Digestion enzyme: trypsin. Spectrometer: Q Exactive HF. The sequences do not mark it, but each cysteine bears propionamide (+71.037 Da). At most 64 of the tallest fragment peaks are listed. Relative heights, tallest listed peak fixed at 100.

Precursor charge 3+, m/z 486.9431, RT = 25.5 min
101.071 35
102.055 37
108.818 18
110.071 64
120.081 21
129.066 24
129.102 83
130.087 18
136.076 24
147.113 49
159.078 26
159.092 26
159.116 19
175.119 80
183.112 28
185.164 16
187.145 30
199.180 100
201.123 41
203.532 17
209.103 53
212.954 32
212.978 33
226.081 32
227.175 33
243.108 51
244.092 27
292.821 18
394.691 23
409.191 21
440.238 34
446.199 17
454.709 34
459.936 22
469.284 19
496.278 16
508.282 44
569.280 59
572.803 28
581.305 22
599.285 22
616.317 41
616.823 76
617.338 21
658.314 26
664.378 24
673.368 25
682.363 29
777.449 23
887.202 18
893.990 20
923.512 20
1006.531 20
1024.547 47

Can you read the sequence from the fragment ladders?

The precursor has m/z 486.9431 and charge 3+, which gives a neutral mass of 1457.807 Da.

With water plus a proton (19.018) as the starting point, the y ladder from the C-terminus reads:
y1 175.119: +156.101 = R
y3 440.238: +265.119 = tentatively H + Q, order unknown
y4 569.280: +129.042 = E
y5 682.363: +113.083 = L/I
y7 923.512: +241.149 = tentatively L/I + Q, order unknown
y8 1024.547: +101.035 = T
End of the y ladder to MH+: 434.27 = a gap, not read here

The b ions, taken from the N-terminus, build up from a proton (1.007):
b2 227.175: +226.168 = possibly L/I + L/I
b(n) 664.378: +437.203 = a gap, not read here
b(n) 777.449: +113.071 = L/I

Between the cleavages of b 227.175 and y 1024.547, by the precursor mass: 208.10 = tentatively A + H, order unknown
Between the cleavages of b 664.378 and y 923.512, by the precursor mass: 128.07 = Q

The steps fix [gap 226.168][gap 208.10]TQLLE[gap 265.119]R, where a mass stands for residues that they leave open. I and L are not distinguished.

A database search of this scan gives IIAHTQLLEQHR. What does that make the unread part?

226.168: II, 226.168 by calculation
208.10: AH, 208.096 by calculation
265.119: QH, 265.117 by calculation
Peptide mass: 1457.810 Da (calculated).

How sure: near certain, 99%
Peak annotations:
a2: 199.180
y1: 175.119
y10 2+: 616.823
imm(H): 110.071
y4: 569.280
y8: 1024.547
imm(E): 102.055
imm(Q): 101.071
y3: 440.238
b2: 227.175
y5: 682.363
y9-NH3 2+: 572.803
y11 2+: 673.368
b6: 664.378
b7: 777.449
y9 2+: 581.305
y7: 923.512
y8-H2O: 1006.531